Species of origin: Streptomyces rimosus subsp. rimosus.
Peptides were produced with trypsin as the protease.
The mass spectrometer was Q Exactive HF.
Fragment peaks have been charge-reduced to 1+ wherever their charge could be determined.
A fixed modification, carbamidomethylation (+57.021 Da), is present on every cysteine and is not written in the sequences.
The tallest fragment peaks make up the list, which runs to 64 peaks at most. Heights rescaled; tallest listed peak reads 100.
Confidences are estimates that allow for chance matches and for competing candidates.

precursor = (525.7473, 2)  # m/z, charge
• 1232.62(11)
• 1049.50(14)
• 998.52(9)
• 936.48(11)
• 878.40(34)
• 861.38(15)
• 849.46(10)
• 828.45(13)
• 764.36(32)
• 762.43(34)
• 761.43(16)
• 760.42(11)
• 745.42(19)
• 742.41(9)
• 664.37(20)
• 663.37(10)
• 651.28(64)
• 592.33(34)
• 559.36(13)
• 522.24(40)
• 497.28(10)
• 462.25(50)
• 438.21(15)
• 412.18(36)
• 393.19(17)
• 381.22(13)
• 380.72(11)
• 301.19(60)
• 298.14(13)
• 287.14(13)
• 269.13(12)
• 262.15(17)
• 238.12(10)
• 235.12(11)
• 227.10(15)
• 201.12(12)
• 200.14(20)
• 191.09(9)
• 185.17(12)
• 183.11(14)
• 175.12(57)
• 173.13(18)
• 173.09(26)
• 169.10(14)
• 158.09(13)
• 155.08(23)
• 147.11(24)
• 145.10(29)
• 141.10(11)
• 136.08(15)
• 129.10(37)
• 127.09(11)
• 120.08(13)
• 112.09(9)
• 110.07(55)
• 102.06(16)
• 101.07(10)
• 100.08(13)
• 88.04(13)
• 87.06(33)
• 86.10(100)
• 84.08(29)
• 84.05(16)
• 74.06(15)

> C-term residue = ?
R (arginine).

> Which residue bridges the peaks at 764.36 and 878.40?
Between the peaks lies a gap of 114.04, matching asparagine (N), for which the residue mass is 114.04.

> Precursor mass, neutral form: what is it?
With 1.00728 as the proton mass, (m/z − 1.00728) × 2 = 1049.480 Da.

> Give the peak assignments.
74.06 imm. T
84.05 imm. E-H2O
86.10 imm. L/I
87.06 imm. N
102.06 imm. E
112.09 imm. R-NH3
145.10 a2
155.08 b2-H2O
158.09 y1-NH3
173.09 b2
175.12 y1
262.15 y2
269.13 b3-H2O
287.14 b3
393.19 y3
522.24 y4
651.28 y5
764.36 y6
861.38 y7-NH3
878.40 y7

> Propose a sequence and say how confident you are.
ATNLEEMSR, very high

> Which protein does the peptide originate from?
Uncharacterized protein (SRIMR7_12680, A0ABY3YYD3), residues 131 to 139.

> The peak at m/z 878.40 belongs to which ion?
The peak at m/z 878.40 is the ion y7, which here means the last 7 residues (NLEEMSR), charge 1+.